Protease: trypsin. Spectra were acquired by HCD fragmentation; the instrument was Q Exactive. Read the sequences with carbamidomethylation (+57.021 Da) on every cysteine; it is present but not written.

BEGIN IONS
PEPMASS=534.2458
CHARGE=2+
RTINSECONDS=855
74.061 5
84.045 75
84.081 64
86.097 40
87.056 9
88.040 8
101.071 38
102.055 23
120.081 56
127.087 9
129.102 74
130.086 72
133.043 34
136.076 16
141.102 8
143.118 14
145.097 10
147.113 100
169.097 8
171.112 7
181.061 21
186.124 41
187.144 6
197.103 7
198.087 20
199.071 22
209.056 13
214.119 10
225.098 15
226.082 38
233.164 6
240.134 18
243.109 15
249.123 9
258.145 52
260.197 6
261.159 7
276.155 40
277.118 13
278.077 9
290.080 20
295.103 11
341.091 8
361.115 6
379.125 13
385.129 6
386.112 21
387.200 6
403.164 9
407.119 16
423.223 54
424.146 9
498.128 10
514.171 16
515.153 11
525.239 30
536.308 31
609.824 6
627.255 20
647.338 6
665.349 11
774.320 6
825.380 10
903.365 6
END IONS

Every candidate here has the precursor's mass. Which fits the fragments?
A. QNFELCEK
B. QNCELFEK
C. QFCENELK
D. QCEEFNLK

Candidate B.

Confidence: 0.99
Assignments: 84.045 (immonium E-H2O), 84.081 (immonium K-NH3), 86.097 (immonium L/I), 87.056 (immonium N), 101.071 (a1+), 102.055 (immonium E), 120.081 (immonium F), 129.102 (y1-H2O+), 130.086 (y1-NH3+), 133.043 (immonium C(cam)), 147.113 (y1+), 225.098 (b2-H2O+), 226.082 (b2-NH3+), 233.164 (internal LF-CO), 243.109 (b2+), 249.123 (internal FE-CO), 258.145 (y2-H2O+), 261.159 (internal LF), 276.155 (y2+), 277.118 (internal FE), 290.080 (internal CE), 385.129 (b3-H2O+), 386.112 (b3-NH3+), 403.164 (internal CEL), 423.223 (y3+), 514.171 (b4-H2O+), 515.153 (b4-NH3+), 525.239 (p-H2O++), 536.308 (y4+), 627.255 (b5-H2O+), 647.338 (y5-H2O+), 665.349 (y5+), 774.320 (b6-H2O+), 825.380 (y6+), 903.365 (b7-H2O+)